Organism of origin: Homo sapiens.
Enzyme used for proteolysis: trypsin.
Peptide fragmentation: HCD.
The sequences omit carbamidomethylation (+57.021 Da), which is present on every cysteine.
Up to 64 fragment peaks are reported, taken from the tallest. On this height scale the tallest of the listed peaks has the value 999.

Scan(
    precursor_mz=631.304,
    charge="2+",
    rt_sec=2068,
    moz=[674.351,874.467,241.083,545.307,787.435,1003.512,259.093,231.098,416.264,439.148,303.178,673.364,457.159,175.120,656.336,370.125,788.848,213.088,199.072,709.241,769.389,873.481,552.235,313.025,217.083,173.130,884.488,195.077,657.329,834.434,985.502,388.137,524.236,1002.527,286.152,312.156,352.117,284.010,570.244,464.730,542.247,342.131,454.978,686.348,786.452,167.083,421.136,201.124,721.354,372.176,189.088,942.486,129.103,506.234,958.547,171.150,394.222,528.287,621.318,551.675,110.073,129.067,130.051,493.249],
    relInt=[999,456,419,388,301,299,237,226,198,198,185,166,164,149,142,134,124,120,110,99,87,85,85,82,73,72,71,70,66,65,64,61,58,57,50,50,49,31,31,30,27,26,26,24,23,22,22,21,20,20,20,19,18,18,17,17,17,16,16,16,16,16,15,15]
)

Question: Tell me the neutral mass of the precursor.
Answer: The calculation (m/z − 1.00728) × 2 returns 1260.593 Da.

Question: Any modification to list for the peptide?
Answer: Yes, the following: deamidation on Q6.

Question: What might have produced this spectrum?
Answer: EEESIQ[+0.9840]EIQR
Confidence: 0.99

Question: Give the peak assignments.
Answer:
674.351 y5+
874.467 y7+
241.083 b2-H2O+
545.307 y4+
787.435 y6+
1003.512 y8+
259.093 b2+
231.098 a2+
416.264 y3+
303.178 y2+
457.159 b4-H2O+
175.120 y1+
656.336 y5-H2O+
370.125 b3-H2O+
199.072 internal ES-H2O
217.083 internal ES
173.130 internal SI-CO
657.329 y5-NH3+
985.502 y8-H2O+
388.137 b3+
286.152 y2-NH3+
570.244 b5-H2O+
201.124 internal SI
372.176 internal IQ[+0.9840]E
189.088 internal ES-CO
394.222 y6++
493.249 y8-H2O++

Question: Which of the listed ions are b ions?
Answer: b2 and b3.

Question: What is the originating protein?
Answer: Zinc finger protein DPF3 (DPF3, Q92784), residues 135 to 144.